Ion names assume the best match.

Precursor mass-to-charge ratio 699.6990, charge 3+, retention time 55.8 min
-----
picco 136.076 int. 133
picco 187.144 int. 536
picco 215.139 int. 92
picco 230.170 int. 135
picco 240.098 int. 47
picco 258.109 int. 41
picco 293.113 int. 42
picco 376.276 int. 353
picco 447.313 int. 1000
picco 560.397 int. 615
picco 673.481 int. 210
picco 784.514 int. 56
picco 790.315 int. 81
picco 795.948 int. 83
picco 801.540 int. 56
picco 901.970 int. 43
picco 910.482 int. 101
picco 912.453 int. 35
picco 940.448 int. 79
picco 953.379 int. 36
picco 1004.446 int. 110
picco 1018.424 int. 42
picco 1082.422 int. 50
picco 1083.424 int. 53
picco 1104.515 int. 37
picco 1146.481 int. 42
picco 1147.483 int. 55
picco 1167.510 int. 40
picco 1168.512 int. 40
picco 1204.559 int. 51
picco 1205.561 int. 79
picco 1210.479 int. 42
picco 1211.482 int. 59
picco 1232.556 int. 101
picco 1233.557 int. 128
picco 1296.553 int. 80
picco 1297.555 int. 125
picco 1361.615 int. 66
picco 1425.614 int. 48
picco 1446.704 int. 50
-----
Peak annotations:
447.31: y_2
560.40: y_3
187.14: a_2
376.28: y_1
673.48: y_4
230.17: whole tag
136.08: immonium Y
1233.56: b_10-CH4SO+i
1297.56: b_10+i
1004.45: b_8
1232.56: b_10-CH4SO
215.14: b_2
1296.55: b_10
940.45: b_8-CH4SO
801.54: y_5
784.51: y_5-NH3
240.10: internal QE-H2O
293.11: internal EY
258.11: internal QE
1168.51: b_9+i
1167.51: b_9
Candidate peptides:
* TLNDM(ox)RQEYEQLIAK(tmt), 99%
Calculated monoisotopic mass: 2096.0775 Da
Error: -1.1 ppm
Share of listed intensity explained: 79%
Cleavages seen: 8 of 14
Protein match: Keratin, type I cytoskeletal 9 (KRT9, P35527)
Location: 322-336
Organism: Homo sapiens
Precursor neutral mass: 2096.075 Da

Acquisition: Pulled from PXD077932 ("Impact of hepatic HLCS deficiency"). Origin (species): Mus musculus. The sample: run type: fraction series; material: liver; genotype: Hlcs floxed; time: 24 h fasted; tmt mix: eGFP-injected control and iCre-injected Hlcs liver knockout; fraction: 19. Proteolysis was carried out with trypsin. The instrument was Orbitrap Fusion Lumos, and the fragmentation method was HCD.